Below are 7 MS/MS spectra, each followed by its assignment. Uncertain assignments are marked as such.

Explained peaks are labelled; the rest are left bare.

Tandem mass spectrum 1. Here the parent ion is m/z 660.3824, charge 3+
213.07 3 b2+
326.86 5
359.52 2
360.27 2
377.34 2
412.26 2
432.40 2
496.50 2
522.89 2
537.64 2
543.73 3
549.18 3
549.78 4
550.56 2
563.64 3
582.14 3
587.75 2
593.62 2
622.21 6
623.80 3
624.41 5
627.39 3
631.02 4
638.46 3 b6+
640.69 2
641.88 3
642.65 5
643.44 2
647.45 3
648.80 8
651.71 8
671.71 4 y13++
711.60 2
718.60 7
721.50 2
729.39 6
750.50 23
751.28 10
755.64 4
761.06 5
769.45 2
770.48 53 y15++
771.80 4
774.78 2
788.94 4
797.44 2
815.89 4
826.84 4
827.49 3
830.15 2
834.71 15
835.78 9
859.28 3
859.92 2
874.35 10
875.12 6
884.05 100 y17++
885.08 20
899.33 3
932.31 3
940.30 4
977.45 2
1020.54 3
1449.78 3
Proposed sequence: VLNIPTVILFASGGQHQGK (prob. 90%)
Molecular formula: C90H147N25O25
Cleavages seen: 3 of 18

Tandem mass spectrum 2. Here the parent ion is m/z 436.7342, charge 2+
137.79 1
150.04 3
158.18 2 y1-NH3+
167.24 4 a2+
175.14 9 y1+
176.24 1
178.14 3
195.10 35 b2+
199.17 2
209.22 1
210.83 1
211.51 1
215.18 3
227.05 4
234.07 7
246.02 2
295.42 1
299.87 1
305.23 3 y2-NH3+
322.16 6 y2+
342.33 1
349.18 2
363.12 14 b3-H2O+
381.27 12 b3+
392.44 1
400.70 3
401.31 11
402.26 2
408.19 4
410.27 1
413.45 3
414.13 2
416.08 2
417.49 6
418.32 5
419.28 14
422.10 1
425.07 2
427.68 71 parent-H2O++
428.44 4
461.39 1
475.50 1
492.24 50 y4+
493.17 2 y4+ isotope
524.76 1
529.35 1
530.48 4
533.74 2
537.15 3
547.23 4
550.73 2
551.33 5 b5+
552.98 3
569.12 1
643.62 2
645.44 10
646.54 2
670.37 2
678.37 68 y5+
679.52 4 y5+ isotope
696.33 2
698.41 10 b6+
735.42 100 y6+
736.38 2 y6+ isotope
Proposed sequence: HGWGIFR (prob. 75%)

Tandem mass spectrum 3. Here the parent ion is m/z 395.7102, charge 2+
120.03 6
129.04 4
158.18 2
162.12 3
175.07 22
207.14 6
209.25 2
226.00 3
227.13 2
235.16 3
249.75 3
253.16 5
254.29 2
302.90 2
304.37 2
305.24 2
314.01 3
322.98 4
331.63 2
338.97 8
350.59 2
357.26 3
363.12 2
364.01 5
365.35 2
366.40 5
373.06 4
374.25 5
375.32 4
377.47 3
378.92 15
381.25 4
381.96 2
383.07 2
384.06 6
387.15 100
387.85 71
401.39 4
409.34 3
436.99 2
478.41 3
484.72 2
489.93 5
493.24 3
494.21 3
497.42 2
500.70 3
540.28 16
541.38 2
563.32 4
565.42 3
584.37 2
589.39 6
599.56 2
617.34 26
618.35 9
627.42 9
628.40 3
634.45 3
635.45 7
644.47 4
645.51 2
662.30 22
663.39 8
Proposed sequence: unidentified

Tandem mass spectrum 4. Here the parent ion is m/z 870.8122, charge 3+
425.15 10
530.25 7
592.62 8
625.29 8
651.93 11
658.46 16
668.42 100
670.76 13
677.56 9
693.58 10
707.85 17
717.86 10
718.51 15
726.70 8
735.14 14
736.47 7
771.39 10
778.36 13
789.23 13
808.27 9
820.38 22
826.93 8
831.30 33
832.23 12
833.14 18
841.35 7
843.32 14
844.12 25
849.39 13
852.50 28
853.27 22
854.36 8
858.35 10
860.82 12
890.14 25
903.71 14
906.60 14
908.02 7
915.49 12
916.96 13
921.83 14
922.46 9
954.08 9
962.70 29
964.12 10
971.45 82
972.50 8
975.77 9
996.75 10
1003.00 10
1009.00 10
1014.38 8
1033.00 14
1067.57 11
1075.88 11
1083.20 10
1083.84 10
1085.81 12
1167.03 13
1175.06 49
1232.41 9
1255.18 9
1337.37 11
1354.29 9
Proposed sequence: no reliable match

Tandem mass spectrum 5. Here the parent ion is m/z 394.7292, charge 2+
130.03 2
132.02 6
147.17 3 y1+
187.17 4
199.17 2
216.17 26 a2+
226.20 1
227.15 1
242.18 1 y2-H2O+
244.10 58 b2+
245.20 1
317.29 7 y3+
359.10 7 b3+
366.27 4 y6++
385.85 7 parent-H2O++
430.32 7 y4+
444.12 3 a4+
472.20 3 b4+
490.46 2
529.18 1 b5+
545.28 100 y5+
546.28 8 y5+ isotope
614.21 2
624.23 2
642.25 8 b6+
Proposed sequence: GWDLGIK (prob. 95%)
Molecular formula: C37H57N9O10
Cleavages seen: 6 of 6

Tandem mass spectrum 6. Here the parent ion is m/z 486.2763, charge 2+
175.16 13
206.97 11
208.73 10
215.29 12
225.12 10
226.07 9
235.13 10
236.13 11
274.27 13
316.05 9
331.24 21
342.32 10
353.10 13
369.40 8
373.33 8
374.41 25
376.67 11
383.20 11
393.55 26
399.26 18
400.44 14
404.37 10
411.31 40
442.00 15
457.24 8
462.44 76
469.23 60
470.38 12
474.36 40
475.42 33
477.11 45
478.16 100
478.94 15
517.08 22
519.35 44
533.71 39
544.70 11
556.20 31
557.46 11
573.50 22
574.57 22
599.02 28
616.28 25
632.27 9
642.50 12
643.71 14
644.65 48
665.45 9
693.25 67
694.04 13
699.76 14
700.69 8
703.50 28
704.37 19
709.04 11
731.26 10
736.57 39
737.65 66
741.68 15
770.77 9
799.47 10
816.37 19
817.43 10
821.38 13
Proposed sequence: none found

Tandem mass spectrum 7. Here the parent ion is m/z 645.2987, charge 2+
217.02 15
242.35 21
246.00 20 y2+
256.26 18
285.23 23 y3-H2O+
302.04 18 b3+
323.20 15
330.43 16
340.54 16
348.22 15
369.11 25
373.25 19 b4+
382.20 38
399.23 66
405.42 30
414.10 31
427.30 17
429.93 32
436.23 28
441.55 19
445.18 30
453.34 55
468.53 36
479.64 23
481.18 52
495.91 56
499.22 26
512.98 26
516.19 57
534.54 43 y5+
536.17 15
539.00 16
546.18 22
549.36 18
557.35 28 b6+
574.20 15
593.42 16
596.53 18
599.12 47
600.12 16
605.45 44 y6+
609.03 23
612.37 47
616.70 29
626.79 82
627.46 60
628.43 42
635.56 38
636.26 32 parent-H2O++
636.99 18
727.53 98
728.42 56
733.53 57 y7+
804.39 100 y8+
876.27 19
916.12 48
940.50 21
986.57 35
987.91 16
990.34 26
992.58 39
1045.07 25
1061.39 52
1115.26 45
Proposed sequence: DGEALAQAC(+57.02)AGAR (prob. 99%)
Molecular formula: C50H84N18O20S
Cleavages seen: 7 of 12

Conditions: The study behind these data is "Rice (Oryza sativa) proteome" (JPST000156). Material from Oryza sativa was analysed. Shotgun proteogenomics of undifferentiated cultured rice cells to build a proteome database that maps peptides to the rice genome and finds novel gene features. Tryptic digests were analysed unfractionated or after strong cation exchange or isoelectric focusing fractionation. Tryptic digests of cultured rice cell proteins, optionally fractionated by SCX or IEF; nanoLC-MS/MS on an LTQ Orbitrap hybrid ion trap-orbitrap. The proteins were cleaved with trypsin. Spectra from LTQ Orbitrap. The fragment scans are low resolution (about ±0.5 m/z).